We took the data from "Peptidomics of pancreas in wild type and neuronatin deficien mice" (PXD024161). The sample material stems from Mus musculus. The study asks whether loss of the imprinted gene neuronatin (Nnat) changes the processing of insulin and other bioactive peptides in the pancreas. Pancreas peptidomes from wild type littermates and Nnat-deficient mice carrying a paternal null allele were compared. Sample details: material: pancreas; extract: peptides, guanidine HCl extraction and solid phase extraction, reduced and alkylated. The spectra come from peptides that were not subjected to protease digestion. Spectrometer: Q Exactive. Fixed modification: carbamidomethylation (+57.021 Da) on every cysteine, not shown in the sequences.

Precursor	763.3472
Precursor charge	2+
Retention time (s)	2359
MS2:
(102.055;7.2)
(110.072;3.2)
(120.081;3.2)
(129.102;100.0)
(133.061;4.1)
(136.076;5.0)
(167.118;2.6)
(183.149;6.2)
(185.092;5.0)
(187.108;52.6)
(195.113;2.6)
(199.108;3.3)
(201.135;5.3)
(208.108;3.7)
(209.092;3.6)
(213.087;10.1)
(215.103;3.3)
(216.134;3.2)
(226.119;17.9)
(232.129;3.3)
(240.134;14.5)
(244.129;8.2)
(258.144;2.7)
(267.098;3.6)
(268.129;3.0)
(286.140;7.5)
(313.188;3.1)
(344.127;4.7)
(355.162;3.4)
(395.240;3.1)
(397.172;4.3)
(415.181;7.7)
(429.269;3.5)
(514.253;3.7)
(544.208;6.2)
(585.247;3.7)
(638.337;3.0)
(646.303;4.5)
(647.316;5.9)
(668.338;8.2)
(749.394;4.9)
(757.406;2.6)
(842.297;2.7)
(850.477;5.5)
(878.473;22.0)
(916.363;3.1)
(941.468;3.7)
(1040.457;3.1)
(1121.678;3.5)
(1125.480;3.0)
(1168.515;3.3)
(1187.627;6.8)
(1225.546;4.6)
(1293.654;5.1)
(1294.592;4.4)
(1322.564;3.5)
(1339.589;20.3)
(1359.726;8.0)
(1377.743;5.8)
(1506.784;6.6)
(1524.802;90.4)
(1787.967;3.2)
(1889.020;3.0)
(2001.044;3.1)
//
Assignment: VDAVINHMCGAGNPA (0.99)
Precursor error: -1.0 ppm; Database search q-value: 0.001; Measured neutral mass: 1524.680 Da
Peak annotations: 187.108 (y2), 1339.589 (b13), 286.140 (b3), 749.394 (b7), 1225.546 (b12), 1322.564 (b13-NH3), 1168.515 (b11), 215.103 (b2), 110.072 (H immonium), 1040.457 (b9), 268.129 (b3-H2O), 258.144 (a3)